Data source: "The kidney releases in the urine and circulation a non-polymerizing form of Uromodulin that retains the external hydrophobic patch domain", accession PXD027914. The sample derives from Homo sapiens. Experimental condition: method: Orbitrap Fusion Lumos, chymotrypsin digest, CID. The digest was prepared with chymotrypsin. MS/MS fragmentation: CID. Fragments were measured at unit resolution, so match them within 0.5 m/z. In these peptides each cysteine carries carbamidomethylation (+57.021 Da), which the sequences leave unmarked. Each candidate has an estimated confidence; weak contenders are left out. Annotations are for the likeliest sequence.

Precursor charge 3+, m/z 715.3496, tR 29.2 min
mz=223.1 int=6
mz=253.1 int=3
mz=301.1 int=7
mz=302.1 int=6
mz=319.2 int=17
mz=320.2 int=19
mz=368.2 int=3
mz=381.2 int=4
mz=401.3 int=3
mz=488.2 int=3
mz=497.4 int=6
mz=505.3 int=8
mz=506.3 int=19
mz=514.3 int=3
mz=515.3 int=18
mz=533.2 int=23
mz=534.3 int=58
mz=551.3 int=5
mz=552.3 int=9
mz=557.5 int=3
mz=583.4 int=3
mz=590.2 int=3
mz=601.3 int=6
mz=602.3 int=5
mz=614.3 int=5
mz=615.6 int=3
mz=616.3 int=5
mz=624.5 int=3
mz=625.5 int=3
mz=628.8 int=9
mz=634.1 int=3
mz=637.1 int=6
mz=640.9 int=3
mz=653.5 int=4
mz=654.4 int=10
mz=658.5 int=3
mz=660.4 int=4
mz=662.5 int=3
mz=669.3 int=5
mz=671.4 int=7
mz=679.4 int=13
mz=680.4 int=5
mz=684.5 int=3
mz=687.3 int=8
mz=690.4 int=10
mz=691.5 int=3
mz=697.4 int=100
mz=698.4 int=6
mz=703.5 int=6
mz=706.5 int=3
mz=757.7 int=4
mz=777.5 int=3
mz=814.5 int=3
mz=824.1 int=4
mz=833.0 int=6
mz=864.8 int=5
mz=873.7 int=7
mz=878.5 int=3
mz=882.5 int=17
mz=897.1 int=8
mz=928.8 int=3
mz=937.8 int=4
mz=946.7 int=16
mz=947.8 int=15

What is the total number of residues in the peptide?
Peptide length = 19 residues.

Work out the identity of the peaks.
y2+	253.1
y3+	381.2
y6+	690.4
y7+	777.5
y8+	878.5
y10++	534.3
y16++	897.1
b16++	882.5
b17++	946.7
a2+	223.1
y6+ 13C	691.5

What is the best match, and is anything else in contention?
SYTCEATHKTSTSPIVKSF
Assignment confidence: almost certain, 99%

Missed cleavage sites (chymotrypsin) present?
missed=1; after Y2.

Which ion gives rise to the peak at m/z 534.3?
The identity of the m/z 534.3 peak is y10++: the last 10 residues (TSTSPIVKSF), charge 2+.

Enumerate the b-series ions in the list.
b16 and b17.

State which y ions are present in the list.
y2, y3, y6, y7, y8, y10 and y16.